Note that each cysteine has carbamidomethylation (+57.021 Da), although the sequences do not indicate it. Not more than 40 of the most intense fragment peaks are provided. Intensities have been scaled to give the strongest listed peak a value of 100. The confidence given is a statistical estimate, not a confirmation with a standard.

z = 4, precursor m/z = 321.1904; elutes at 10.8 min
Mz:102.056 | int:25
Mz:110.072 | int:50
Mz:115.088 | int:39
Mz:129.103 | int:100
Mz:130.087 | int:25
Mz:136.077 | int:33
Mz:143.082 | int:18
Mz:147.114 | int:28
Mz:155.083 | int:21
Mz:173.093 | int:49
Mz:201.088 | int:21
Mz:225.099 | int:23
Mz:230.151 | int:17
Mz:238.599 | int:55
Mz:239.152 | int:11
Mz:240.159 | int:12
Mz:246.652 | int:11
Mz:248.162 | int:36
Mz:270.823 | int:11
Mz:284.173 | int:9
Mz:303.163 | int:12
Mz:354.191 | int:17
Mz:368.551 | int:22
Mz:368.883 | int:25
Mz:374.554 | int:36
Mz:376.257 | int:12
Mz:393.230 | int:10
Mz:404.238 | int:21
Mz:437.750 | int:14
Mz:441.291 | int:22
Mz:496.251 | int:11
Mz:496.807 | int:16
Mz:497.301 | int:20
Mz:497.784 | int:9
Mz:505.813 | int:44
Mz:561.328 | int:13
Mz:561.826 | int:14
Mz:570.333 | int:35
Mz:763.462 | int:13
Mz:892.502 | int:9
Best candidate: AAEEVRHLKTK (99%)
Mods: none; Formula: C55H96N18O17; Precursor error: +9.7 ppm; Matched intensity: 62%; Organism: Homo sapiens
Fragment ions:
Mz:102.056 | int:25 | assignment:imm E
Mz:110.072 | int:50 | assignment:imm H
Mz:115.088 | int:39 | assignment:a2
Mz:129.103 | int:100 | assignment:y1-H2O
Mz:130.087 | int:25 | assignment:y1-NH3
Mz:136.077 | int:33 | assignment:unknown
Mz:143.082 | int:18 | assignment:b2
Mz:147.114 | int:28 | assignment:y1
Mz:155.083 | int:21 | assignment:unknown
Mz:173.093 | int:49 | assignment:int. AE-CO
Mz:201.088 | int:21 | assignment:int. AE
Mz:225.099 | int:23 | assignment:unknown
Mz:230.151 | int:17 | assignment:y2-H2O
Mz:238.599 | int:55 | assignment:unknown
Mz:239.152 | int:11 | assignment:unknown
Mz:240.159 | int:12 | assignment:unknown
Mz:246.652 | int:11 | assignment:unknown
Mz:248.162 | int:36 | assignment:y2
Mz:270.823 | int:11 | assignment:unknown
Mz:284.173 | int:9 | assignment:unknown
Mz:303.163 | int:12 | assignment:unknown
Mz:354.191 | int:17 | assignment:unknown
Mz:368.551 | int:22 | assignment:unknown
Mz:368.883 | int:25 | assignment:unknown
Mz:374.554 | int:36 | assignment:unknown
Mz:376.257 | int:12 | assignment:y3
Mz:393.230 | int:10 | assignment:unknown
Mz:404.238 | int:21 | assignment:y10+++
Mz:437.750 | int:14 | assignment:unknown
Mz:441.291 | int:22 | assignment:y7++
Mz:496.251 | int:11 | assignment:unknown
Mz:496.807 | int:16 | assignment:y8-H2O++
Mz:497.301 | int:20 | assignment:y8-NH3++
Mz:497.784 | int:9 | assignment:unknown
Mz:505.813 | int:44 | assignment:y8++
Mz:561.328 | int:13 | assignment:y9-H2O++
Mz:561.826 | int:14 | assignment:y9-H2O++ 13C
Mz:570.333 | int:35 | assignment:y9++
Mz:763.462 | int:13 | assignment:unknown
Mz:892.502 | int:9 | assignment:unknown

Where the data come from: The sample originates from Homo sapiens. Sample details: method: Q Exactive, LC-MS/MS. Protein digestion was performed with trypsin. Spectra were acquired by HCD fragmentation.